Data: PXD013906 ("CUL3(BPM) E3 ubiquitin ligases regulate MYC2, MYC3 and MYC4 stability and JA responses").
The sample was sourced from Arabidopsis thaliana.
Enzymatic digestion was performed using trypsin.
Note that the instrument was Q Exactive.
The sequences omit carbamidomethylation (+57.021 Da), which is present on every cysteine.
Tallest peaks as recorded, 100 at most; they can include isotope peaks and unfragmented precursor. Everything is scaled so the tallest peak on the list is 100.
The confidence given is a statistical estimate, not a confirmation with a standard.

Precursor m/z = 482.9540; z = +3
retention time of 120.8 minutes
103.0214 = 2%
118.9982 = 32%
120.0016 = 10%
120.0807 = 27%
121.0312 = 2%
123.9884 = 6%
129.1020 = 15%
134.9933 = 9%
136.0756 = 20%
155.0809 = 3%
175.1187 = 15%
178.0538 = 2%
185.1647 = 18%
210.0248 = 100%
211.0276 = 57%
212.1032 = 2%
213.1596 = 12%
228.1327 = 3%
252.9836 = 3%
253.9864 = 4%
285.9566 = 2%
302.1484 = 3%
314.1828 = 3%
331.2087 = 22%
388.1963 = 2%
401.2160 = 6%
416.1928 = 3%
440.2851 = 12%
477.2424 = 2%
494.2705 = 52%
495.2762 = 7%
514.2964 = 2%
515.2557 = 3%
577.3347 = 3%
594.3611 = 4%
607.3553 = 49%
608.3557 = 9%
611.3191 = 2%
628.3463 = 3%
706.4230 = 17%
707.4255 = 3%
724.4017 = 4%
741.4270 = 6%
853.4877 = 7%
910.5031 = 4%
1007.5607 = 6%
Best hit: VLINPGFVLYGVR
Conf.: 99%
Elemental formula: C70H111N17O16
Calculated mass: 1445.8395 Da
Intensity explained: 56%
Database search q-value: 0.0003
Order not shown by the fragments: V1-L2, I3-N4, G11-V12
Peak annotations: 175.1187 = y1; 331.2087 = y3; 494.2705 = y4; 607.3553 = y5; 706.4230 = y6; 853.4877 = y7; 910.5031 = y8; 1007.5607 = y9; 213.1596 = b2; 440.2851 = b4; 594.3611 = b6; 741.4270 = b7; 314.1828 = y3-NH3; 477.2424 = y4-NH3; 577.3347 = b6-NH3; 724.4017 = b7-NH3; 185.1647 = a2; 155.0809 = internal-PG; 212.1032 = internal-NP; 228.1327 = internal-IN; 302.1484 = internal-PGF; 401.2160 = internal-PGFV; 416.1928 = internal-NPGF; 120.0807 = Imm-F; 136.0756 = Imm-Y; 495.2762 = y4 iso1; 608.3557 = y5 iso1; 707.4255 = y6 iso1